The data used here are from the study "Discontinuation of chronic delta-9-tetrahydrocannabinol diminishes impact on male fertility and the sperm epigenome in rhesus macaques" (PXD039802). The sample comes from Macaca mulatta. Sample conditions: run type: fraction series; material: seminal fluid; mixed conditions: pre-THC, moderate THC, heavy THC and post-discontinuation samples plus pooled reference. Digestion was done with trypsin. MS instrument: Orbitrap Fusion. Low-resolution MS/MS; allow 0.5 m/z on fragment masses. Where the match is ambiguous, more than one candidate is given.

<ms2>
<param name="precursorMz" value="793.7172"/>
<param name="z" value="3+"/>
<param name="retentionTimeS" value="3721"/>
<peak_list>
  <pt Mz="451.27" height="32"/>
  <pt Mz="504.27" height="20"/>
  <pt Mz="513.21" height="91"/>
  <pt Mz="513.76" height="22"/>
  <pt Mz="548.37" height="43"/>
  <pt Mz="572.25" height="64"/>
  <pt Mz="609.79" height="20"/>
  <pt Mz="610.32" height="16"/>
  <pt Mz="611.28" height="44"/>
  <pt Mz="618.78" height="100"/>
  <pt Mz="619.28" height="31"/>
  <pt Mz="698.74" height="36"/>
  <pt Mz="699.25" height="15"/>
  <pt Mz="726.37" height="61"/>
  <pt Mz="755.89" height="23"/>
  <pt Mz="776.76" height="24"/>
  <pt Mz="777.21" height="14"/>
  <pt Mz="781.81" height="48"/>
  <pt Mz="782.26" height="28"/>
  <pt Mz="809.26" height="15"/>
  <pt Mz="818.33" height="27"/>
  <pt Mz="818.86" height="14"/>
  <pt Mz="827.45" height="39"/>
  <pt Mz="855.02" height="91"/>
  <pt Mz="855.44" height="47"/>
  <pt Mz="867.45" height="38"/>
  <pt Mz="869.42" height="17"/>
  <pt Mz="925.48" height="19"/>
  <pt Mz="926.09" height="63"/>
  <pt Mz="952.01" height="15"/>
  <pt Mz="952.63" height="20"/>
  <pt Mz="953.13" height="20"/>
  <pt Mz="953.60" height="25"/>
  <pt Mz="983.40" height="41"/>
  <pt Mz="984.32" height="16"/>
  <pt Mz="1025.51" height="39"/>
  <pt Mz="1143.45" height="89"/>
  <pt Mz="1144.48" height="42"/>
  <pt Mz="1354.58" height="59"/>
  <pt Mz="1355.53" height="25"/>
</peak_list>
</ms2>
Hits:
#1 [TMTpro]-LQC[Carbamidomethyl]YNC[Carbamidomethyl]PNPTTDC[Carbamidomethyl]K[TMTpro] [99%]
Modified residues: a TMTpro tag on the N-terminus, carbamidomethylation on C3, carbamidomethylation on C6, carbamidomethylation on C13 and a TMTpro tag on K14; Intensity explained: 55%; Bonds covered: 8 of 13; Cleavage: one end was not made by the enzyme
Ions assigned:
m/z 451.27: y1+
m/z 611.28: y2+
m/z 726.37: y3+
m/z 1025.51: y6+
m/z 513.21: y6++
m/z 618.78: y8++
m/z 698.74: y9++
m/z 755.89: y10++
m/z 869.42: b4+
m/z 983.40: b5+
m/z 1143.45: b6+
m/z 1354.58: b8+
m/z 776.76: b10++
m/z 609.79: y8-H2O++
m/z 818.33: b11-H2O++
m/z 827.45: y4+ or b11++
m/z 984.32: b5+ isotope
m/z 1144.48: b6+ isotope
m/z 1355.53: b8+ isotope